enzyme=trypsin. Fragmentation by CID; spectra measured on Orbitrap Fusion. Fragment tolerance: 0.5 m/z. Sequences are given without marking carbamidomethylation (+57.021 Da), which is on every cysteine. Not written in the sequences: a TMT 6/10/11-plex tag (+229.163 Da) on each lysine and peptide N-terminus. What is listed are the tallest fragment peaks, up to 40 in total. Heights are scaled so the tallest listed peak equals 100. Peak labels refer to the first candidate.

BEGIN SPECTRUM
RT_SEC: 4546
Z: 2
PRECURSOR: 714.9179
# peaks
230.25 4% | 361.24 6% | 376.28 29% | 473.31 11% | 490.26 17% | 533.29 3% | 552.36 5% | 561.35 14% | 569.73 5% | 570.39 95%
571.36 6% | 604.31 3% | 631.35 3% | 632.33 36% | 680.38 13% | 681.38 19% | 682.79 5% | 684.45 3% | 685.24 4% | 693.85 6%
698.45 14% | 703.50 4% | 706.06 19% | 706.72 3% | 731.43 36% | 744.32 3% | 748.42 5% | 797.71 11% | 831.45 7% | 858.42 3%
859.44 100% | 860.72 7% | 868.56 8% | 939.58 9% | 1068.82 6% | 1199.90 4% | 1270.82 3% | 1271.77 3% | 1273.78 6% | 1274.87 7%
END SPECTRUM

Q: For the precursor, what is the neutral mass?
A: Mass (neutral) 1427.821 Da, computed as (m/z − 1.00728) × 2.

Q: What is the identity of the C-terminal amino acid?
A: Lysine (K).

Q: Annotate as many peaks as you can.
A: 361.24 = b1 | 376.28 = y1 | 473.31 = y2 | 490.26 = b2 | 533.29 = a3 | 552.36 = y3-H2O | 561.35 = b3 | 570.39 = y3 | 571.36 = y3 13C | 604.31 = a4 | 632.33 = b4 | 680.38 = y4-H2O | 681.38 = y4-NH3 | 698.45 = y4 | 703.50 = a5 | 706.06 = precursor-H2O++ | 731.43 = b5 | 797.71 = y5 | 831.45 = a6 | 859.44 = b6 | 868.56 = y6 | 939.58 = y7

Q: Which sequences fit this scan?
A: MEAAVQPPK (confidence 0.99)

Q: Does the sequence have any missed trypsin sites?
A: Count: 0.

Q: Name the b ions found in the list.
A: b1, b2, b3, b4, b5 and b6.

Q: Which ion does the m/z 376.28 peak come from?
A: The signal at m/z 376.28 corresponds to y1, namely the last residue (K), charge 1+.